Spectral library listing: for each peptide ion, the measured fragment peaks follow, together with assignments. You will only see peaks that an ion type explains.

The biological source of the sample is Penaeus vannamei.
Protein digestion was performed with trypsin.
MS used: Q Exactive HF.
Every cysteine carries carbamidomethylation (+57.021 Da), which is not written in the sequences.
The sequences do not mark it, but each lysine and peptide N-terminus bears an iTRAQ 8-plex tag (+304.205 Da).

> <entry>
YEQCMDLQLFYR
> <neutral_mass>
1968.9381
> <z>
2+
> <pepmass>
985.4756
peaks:
peak 136.076 / 68 <Y immonium>
peak 175.119 / 67 <y1>
peak 321.155 / 17 <y2-NH3>
peak 338.181 / 19 <y2>
peak 440.278 / 33 <a1>
peak 468.276 / 70 <b1>
peak 485.250 / 20 <y3>
peak 597.316 / 41 <b2>
peak 598.330 / 24 <y4>
peak 725.377 / 20 <b3>
peak 726.389 / 21 <y5>
peak 839.477 / 100 <y6>
peak 1131.469 / 34 <b6>
peak 1245.576 / 24 <y9>
peak 1373.630 / 31 <y10>
peak 1502.679 / 33 <y11>
END
Match confidence: very high